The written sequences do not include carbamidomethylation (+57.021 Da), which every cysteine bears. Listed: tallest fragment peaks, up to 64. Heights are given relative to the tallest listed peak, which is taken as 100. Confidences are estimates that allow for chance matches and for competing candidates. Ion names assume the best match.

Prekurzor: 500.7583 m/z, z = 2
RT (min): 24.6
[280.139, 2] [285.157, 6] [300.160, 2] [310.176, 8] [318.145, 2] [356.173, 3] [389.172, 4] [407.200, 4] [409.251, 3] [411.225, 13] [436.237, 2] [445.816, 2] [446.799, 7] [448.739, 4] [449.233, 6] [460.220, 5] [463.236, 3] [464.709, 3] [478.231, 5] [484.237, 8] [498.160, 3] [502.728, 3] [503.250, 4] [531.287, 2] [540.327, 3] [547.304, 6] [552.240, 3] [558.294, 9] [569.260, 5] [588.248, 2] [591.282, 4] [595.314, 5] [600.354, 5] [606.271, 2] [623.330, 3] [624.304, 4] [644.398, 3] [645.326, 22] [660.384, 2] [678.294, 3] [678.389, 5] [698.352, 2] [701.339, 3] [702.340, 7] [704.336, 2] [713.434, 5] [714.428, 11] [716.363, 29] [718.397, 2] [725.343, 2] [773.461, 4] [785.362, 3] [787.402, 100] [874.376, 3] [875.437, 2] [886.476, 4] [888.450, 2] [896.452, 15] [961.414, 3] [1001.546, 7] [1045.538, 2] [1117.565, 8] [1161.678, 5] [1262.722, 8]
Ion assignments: 310.176 y2 +YK, 411.225 y3 +T, 558.294 y4 +F, 645.326 y5 +S, 716.363 y6 +A, 787.402 y7 +A, 886.476 y8 +V, 285.157 b3 +NVA, 698.352 y6-18
Putative peptide: NVAASFTYK
Estimated probability: 99%
Modifications: none
Precursor error: -0.5 ppm
Matched intensity: 46%
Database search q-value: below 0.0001
Protein match: Iron complex outermembrane recepter protein (SAMN05444388_10522, A0A1M5NIL7)
Location: 800-808
Taxon: Flavobacterium johnsoniae

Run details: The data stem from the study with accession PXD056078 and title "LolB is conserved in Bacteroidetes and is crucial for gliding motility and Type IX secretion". The sample was prepared from Flavobacterium johnsoniae. Proteins were digested with trypsin. Instrument: timsTOF Pro.